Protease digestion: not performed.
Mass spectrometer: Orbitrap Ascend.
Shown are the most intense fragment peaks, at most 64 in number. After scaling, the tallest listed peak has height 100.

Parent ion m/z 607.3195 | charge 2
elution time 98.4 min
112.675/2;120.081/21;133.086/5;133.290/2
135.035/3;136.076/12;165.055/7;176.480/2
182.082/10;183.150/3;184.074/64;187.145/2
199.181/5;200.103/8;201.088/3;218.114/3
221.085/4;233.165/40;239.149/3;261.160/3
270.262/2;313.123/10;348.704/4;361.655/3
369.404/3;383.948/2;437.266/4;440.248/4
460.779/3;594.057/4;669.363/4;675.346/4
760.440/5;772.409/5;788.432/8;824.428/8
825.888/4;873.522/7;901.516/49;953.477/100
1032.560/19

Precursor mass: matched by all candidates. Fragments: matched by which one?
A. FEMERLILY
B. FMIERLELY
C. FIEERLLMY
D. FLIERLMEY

Answer: C
b and y ions that find a matching peak: 2 for A, 2 for B, 9 for C and 4 for D.

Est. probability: 99%
Ion assignments: imm. F (120.081), imm. Y (136.076), y1 (182.082), a2 (233.165), b2 (261.160), y2 (313.123), b5 (675.346), a6 (760.440), b6 (788.432), y6 (824.428), a7 (873.522), b7 (901.516), y7 (953.477), b8 (1032.560)